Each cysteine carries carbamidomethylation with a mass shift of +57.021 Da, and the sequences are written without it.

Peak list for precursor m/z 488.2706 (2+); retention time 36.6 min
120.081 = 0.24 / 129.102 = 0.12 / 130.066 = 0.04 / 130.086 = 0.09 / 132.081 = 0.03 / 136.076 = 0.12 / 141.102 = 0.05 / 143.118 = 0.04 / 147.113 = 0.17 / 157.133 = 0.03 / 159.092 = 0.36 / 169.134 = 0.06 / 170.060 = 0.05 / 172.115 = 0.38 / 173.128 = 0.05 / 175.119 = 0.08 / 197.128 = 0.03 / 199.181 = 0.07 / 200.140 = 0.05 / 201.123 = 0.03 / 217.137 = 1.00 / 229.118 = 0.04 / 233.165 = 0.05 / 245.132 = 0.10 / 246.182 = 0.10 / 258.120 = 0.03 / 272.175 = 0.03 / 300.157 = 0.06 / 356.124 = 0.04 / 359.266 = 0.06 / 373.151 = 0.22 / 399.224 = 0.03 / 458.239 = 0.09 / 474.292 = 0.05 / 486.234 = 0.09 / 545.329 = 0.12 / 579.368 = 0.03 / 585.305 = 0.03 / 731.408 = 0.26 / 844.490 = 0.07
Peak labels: 147.113 = y1 +K, 246.182 = y2 +V, 359.266 = y3 +I, 474.292 = y4 +D, 545.329 = y5 +A, 731.408 = y6 +W, 844.490 = y7 +L, 245.132 = b2 +ML, 129.102 = y1-H2O, 130.086 = y1-NH3, 217.137 = a2, 201.123 = int DI-CO, 229.118 = int DI, 300.157 = int ADI, 373.151 = int WAD, 399.224 = int ADIV, 486.234 = int LWAD, 159.092 = immonium W
Top hit: MLWADIVK
Probability: 99%
Mods: none | Chemical formula: C46H74N10O11S | Monoisotopic mass: 974.5259 Da | Cleavages seen: 7 of 7 | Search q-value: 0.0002 | Neutral mass: 974.527 Da | Residues the ladder does not order: none

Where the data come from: The protein sample was treated with trypsin for digestion. Fragmentation: HCD; instrument: Q Exactive HF.